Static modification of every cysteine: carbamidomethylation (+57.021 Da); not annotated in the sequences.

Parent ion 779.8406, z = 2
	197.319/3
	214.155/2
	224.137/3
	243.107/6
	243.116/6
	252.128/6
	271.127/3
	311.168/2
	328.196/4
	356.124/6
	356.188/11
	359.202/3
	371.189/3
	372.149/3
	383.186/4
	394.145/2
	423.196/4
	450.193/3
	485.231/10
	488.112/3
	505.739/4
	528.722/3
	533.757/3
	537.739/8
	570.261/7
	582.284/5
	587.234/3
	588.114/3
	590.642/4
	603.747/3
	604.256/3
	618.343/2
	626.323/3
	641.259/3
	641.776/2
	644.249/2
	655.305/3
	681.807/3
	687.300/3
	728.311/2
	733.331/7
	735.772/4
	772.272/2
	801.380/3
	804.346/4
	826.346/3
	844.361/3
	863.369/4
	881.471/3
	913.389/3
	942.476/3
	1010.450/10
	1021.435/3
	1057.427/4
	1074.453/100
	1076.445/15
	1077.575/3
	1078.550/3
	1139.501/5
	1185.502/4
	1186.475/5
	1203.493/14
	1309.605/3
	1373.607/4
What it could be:
* NAGIEPDEYFM(ox)TR | almost certain, 99%
Modifications: oxidation on M11 | Intensity explained: 61% | Cleavages seen: 8 of 12 | Source protein: Nuclease EXOG, mitochondrial (EXOG, E1BAZ9) | Organism: Bos taurus | Order not fixed by the main ion series: N1-A2, D7-E8, M11-R13
Explained peaks:
	197.319/3 = ?
	214.155/2 = ?
	224.137/3 = ?
	243.107/6 = b3
	243.116/6 = ?
	252.128/6 = ?
	271.127/3 = ?
	311.168/2 = ?
	328.196/4 = a4
	356.124/6 = ?
	356.188/11 = b4
	359.202/3 = y3-CH4SO
	371.189/3 = int AGIE
	372.149/3 = ?
	383.186/4 = ?
	394.145/2 = ?
	423.196/4 = y3
	450.193/3 = ?
	485.231/10 = b5
	488.112/3 = ?
	505.739/4 = ?
	528.722/3 = y8-H2O^2+
	533.757/3 = ?
	537.739/8 = y8^2+
	570.261/7 = y4
	582.284/5 = b6
	587.234/3 = ?
	588.114/3 = ?
	590.642/4 = ?
	603.747/3 = ?
	604.256/3 = ?
	618.343/2 = ?
	626.323/3 = ?
	641.259/3 = ?
	641.776/2 = ?
	644.249/2 = ?
	655.305/3 = y11-CH4SO^2+
	681.807/3 = ?
	687.300/3 = y11^2+
	728.311/2 = ?
	733.331/7 = y5
	735.772/4 = ?
	772.272/2 = ?
	801.380/3 = ?
	804.346/4 = ?
	826.346/3 = b8
	844.361/3 = y6-H2O
	863.369/4 = ?
	881.471/3 = ?
	913.389/3 = ?
	942.476/3 = ?
	1010.450/10 = y8-CH4SO
	1021.435/3 = ?
	1057.427/4 = y8-NH3
	1074.453/100 = y8
	1076.445/15 = ?
	1077.575/3 = ?
	1078.550/3 = ?
	1139.501/5 = ?
	1185.502/4 = y9-H2O
	1186.475/5 = y9-NH3
	1203.493/14 = y9
	1309.605/3 = ?
	1373.607/4 = y11

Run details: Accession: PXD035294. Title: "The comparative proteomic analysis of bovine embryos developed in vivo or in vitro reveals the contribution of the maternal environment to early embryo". Sample species: Bos taurus. The peptides come from proteins digested with trypsin. Tandem mass spectra were obtained on timsTOF.